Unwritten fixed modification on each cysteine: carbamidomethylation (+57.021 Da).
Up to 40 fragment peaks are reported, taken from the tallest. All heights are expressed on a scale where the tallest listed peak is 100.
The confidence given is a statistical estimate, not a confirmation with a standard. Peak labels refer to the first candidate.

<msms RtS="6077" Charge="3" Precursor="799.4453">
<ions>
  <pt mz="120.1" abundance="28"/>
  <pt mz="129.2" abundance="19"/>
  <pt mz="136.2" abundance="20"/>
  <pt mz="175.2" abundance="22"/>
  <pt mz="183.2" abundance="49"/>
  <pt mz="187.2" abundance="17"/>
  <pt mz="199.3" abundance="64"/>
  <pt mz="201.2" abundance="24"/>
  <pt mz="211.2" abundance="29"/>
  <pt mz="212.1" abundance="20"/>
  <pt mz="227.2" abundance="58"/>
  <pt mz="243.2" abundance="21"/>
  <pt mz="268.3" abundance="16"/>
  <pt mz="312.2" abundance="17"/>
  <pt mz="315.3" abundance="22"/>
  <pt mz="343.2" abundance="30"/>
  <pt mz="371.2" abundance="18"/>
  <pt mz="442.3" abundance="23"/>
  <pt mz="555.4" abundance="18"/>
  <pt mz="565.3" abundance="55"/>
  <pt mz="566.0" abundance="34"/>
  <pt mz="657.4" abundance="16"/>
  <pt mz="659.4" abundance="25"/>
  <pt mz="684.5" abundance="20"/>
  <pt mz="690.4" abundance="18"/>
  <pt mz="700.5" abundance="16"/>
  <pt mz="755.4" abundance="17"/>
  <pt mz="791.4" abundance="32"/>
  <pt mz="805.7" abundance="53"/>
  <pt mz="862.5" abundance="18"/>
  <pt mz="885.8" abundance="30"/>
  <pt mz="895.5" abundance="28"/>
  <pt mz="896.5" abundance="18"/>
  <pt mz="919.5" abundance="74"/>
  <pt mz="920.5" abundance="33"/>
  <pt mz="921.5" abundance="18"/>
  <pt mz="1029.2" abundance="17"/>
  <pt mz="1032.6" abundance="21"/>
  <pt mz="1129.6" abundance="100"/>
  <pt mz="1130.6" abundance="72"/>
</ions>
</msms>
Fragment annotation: y10 (1129.6), y8 (919.5), y10 13C (1130.6), y10 2+ (565.3), y8 13C (920.5), y6 (791.4), b4 (343.2), b10-H2O (895.5), b5 (442.3), y1 (175.2), y9 (1032.6), b7 (684.5), b10-H2O 13C (896.5), y5 (690.4), b6 (555.4), y7 (862.5), b8 (755.4)
Likeliest peptide: ATGLVLEATGLQLPLGATCIIER
Probability: 99%
Next best: none found
PTMs: only the fixed ones
Chemical formula: C105H182N28O33S
Calculated monoisotopic mass: 2395.3145 Da
Backbone bonds with an ion: 12 of 22
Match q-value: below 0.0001
Precursor neutral mass: 2395.314 Da
Residues whose order the peaks leave open: A1-L4, T9-L13, C19-E22

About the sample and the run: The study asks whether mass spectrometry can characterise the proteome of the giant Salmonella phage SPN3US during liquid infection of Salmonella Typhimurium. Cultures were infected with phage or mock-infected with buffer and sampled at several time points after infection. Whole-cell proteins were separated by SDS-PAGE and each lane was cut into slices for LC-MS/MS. Sample details: organism: Salmonella enterica serovar Typhimurium; material: cells; medium: M9CA medium with glucose. For digestion, trypsin was used. Run on Orbitrap Fusion Lumos. Fragment m/z values are accurate only to about 0.5.